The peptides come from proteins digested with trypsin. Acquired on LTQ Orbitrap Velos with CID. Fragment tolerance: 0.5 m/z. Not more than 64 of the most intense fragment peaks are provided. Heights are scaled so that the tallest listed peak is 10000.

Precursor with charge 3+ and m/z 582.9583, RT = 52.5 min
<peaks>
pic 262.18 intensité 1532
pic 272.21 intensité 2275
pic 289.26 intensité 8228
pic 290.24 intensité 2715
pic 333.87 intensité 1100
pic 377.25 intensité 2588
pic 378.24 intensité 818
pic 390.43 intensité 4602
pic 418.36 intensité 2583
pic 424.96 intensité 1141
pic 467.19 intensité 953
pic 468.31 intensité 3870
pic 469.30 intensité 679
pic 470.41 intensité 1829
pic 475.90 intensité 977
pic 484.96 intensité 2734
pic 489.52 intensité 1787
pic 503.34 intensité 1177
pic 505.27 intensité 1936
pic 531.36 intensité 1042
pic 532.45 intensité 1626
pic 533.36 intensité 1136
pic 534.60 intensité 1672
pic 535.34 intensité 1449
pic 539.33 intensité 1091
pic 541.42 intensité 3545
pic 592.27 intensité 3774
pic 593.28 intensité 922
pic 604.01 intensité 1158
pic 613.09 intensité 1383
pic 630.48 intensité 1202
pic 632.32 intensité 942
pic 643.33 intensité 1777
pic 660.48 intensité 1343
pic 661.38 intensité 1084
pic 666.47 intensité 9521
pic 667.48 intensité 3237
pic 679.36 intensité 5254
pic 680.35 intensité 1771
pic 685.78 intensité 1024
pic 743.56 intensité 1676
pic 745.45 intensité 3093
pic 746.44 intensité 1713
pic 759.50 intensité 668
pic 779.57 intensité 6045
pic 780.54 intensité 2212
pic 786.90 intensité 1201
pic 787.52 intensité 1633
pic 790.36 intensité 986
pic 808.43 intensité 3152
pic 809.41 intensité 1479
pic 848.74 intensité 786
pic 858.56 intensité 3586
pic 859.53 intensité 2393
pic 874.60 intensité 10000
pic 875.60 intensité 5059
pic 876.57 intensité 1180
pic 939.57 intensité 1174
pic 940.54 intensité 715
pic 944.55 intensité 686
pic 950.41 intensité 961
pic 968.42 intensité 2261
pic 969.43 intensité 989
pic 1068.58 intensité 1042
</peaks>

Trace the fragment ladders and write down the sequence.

The neutral mass calculated from the precursor m/z 582.9583 and charge 3+ is 1745.853 Da.

We read the y series from the C-terminus, starting from water plus a proton (19.018):
y2 262.18: +243.16 = a gap that could be D + Q, or E + N, or G + W, or R + S
y3 377.25: +115.07 = D
y4 505.27: +128.02 = Q
y5 592.27: +87.00 = S
y6 679.36: +87.09 = S
y7 808.43: +129.07 = E
y8 968.42: +159.99 = C(+57.02)
The whole peptide (MH+) lies 778.44 above the last y ion, matching an open gap

The b series is read from the N-terminus and starts from a proton (1.007):
b1 468.31: +467.30 = Y with the terminal +304.21
b3 666.47: +198.16 = a gap that could be P + T, or V + V
b4 779.57: +113.10 = L/I
b5 939.57: +160.00 = C(+57.02)
b6 1068.58: +129.01 = E

From these steps alone: [+304.2054]-Y(198.16 Da)LC[+57.0215]ESSQD(243.16 Da). L = Leu or Ile.

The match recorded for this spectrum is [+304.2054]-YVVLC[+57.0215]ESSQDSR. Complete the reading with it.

The gap of 198.16 is VV, calculated 198.137.
The gap of 243.16 is SR, calculated 243.133.
Its calculated mass is 1745.856 Da, and the precursor gives 1745.853.

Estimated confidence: confident
Peaks accounted for: 262.18 -> y2, 377.25 -> y3, 378.24 -> y3 M+1, 390.43 -> b4²⁺, 468.31 -> b1, 469.30 -> b1 M+1, 484.96 -> y8²⁺, 505.27 -> y4, 539.33 -> a2, 541.42 -> y9²⁺, 592.27 -> y5, 593.28 -> y5 M+1, 613.09 -> b8-H2O²⁺, 666.47 -> b3, 667.48 -> b3 M+1, 679.36 -> y6, 680.35 -> y6 M+1, 743.56 -> b10²⁺, 779.57 -> b4, 780.54 -> b4 M+1, 786.90 -> b11²⁺, 808.43 -> y7, 809.41 -> y7 M+1, 939.57 -> b5, 940.54 -> b5 M+1, 968.42 -> y8, 969.43 -> y8 M+1, 1068.58 -> b6